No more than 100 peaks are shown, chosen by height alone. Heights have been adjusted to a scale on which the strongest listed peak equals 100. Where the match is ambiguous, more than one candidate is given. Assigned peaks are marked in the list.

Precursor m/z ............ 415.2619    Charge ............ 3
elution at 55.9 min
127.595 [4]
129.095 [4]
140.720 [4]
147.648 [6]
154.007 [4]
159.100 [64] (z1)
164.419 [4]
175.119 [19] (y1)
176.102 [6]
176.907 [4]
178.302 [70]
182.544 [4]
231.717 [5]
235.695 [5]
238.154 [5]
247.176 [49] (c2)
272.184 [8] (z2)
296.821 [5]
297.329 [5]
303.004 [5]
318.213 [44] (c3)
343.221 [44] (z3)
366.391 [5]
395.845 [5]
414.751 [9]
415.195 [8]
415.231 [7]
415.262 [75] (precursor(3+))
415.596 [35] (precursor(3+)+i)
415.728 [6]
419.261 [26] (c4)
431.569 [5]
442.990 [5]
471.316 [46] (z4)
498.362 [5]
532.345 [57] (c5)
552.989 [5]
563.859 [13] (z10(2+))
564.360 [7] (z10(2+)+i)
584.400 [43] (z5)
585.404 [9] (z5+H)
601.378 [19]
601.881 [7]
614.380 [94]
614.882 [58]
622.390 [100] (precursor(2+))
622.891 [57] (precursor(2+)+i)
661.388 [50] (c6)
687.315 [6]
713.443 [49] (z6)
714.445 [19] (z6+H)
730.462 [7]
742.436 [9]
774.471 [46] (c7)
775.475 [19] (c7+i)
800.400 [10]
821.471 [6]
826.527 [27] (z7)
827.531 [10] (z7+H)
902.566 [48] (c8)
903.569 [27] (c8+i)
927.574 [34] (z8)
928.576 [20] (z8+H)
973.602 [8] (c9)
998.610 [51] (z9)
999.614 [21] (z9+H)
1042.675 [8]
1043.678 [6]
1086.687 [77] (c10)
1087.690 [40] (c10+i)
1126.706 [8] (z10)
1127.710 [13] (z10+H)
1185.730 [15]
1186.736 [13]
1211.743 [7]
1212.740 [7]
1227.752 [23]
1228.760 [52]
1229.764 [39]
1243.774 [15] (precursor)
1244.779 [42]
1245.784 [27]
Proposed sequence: TKATIELKALR - 0.99
Monoisotopic mass: 1242.7660 Da
Share of listed intensity explained: 66%
Backbone bonds with an ion: 10 of 10
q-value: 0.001
From protein: SWI/SNF-related matrix-associated actin-dependent regulator of chromatin subfamily A member 4 (SMARCA4, P51532)
Protein positions: 398-408
Residues the ladder does not order: none

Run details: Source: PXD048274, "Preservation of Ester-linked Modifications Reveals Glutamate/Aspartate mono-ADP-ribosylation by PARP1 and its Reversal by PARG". The sample was taken from Homo sapiens. Recorded for this sample: strain: U2OS; material: cells; genotype: HPF1 knockout; treatment: hydrogen peroxide; dose: 2 mM; time: 10 min; extract: whole cell lysate, mono-ADP-ribose peptide enrichment. Protein digestion was performed with trypsin. Instrument: Orbitrap Fusion Lumos; fragmentation: ETD.